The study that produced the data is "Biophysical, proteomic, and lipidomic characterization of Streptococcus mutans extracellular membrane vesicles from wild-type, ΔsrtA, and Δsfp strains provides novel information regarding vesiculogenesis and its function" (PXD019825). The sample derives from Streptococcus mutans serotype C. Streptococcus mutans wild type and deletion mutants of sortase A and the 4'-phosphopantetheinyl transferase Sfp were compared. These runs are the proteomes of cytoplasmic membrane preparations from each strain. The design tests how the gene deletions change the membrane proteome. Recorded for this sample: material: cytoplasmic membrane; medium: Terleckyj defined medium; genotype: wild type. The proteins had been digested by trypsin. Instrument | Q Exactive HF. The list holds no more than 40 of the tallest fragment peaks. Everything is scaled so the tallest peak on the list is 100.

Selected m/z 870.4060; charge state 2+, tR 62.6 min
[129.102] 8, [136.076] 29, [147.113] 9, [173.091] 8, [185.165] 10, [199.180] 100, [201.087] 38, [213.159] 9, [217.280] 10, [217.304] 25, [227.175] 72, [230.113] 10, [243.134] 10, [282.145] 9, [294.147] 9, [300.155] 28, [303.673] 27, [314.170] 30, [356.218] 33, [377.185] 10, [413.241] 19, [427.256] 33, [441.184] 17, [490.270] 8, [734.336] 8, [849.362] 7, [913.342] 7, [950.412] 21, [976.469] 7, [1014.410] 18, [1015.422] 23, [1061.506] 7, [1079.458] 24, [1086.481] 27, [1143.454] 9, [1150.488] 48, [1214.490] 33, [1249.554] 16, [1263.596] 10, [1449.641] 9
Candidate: LIEAVAETDEDLM(+15.99)M(+15.99)K (prob. 0.99)
Molecular formula: C72H122N16O29S2
Monoisotopic mass: 1738.8005 Da
Mass error: -1.8 ppm
Matched intensity: 69%
Cleavages seen: 9 of 14
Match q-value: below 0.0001
From protein: Elongation factor G (fusA, Q8DVV4)
Precursor neutral mass: 1738.797 Da
Residues whose order the peaks leave open: T8-L12
Peak identities: 129.102 is y1-H2O; 147.113 is y1; 199.180 is a2; 227.175 is b2; 282.145 is internal-EAV-H2O; 294.147 is y2; 300.155 is internal-EAV; 314.170 is internal-IEA; 356.218 is b3; 377.185 is y3-CH4SO; 413.241 is internal-IEAV; 427.256 is b4; 441.184 is y3; 490.270 is y4-CH4SO; 734.336 is y6-CH4SO; 849.362 is y7-CH4SO; 950.412 is y8-CH4SO; 1014.410 is y8; 1079.458 is y9-CH4SO; 1143.454 is y9; 1150.488 is y10-CH4SO; 1214.490 is y10; 1249.554 is y11-CH4SO; 1449.641 is y13-CH4SO